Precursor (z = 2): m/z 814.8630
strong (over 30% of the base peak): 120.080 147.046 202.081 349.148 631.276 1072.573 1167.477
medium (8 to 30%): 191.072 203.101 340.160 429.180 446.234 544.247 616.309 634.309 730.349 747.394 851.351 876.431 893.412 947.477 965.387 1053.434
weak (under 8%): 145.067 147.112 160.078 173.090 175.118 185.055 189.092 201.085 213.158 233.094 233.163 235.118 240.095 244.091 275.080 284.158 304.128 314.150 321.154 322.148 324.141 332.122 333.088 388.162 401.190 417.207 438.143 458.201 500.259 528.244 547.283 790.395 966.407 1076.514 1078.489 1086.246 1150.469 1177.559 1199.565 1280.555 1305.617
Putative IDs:
- SNFLNC[+57.0215]YVSGFHPS (prob. 0.99)
Modified residues: carbamidomethylation on C6 | Theoretical neutral mass: 1627.7089 Da | Mass error: +1.5 ppm | Intensity explained: 50% | Backbone bonds with an ion: 10 of 13 | From protein: Beta-2-microglobulin (B2M, P61769) | Protein positions: 40-53 | Taxon: Homo sapiens | Precursor neutral mass: 1627.711 Da | Peptide ends: one end was not made by the enzyme | Residues whose order the peaks leave open: S1-N2, G10-F11, P13-S14
Peaks accounted for: {"120.080": "imm(F)", "185.055": "b2-NH3", "202.081": "b2", "203.101": "y2", "235.118": "HP internal", "275.080": "NC[+57.0215] internal", "321.154": "a3", "322.148": "y3-H2O", "332.122": "b3-NH3", "340.160": "y3", "349.148": "b3", "388.162": "LNC[+57.0215] internal", "438.143": "NC[+57.0215]Y internal", "544.247": "y5", "631.276": "y6", "730.349": "y7", "893.412": "y8", "1053.434": "y9", "1150.469": "y10-NH3", "1167.477": "y10", "1280.555": "y11"}

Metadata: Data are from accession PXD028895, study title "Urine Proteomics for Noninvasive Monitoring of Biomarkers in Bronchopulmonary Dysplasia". The sample was taken from Homo sapiens. Experimental condition: material: urine; time: within 72 hours of birth; extract: MStern Blotting tryptic digest. The peptides come from proteins digested with trypsin. Instrument: Q Exactive, HCD.